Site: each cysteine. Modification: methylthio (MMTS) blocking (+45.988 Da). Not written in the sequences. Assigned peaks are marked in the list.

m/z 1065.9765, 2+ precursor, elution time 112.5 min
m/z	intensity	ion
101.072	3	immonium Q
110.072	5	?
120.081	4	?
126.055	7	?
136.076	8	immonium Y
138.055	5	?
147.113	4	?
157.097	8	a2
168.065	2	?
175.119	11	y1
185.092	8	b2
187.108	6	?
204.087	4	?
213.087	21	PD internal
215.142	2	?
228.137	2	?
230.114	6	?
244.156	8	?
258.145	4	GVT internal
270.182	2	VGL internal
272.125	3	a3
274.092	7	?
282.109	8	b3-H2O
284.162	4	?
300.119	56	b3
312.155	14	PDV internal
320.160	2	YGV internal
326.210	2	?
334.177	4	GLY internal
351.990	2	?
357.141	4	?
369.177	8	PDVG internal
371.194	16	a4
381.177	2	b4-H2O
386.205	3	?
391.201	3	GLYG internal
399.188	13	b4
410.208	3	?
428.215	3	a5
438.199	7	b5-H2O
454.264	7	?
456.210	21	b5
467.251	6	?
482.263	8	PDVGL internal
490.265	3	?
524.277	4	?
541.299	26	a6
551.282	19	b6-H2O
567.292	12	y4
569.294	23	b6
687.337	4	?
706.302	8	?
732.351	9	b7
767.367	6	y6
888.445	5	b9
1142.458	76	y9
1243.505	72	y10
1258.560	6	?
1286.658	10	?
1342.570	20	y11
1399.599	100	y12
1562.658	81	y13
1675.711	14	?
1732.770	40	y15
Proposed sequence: SPDVGLYGVTPECAETYQR
Estimated confidence: secure
Theoretical neutral mass: 2129.9398 Da
Share of listed intensity explained: 84%
Bonds covered: 12 of 18
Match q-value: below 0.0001
Precursor neutral mass: 2129.938 Da
Order not fixed by the main ion series: S1-P2, P11-C13, A14-E15, T16-Q18

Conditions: Taxon: Gallus gallus. The sample: strain: specific-pathogen-free White Leghorn; material: spleen; time: 4 days post-infection. Digest: trypsin. Which instrument? Q Exactive.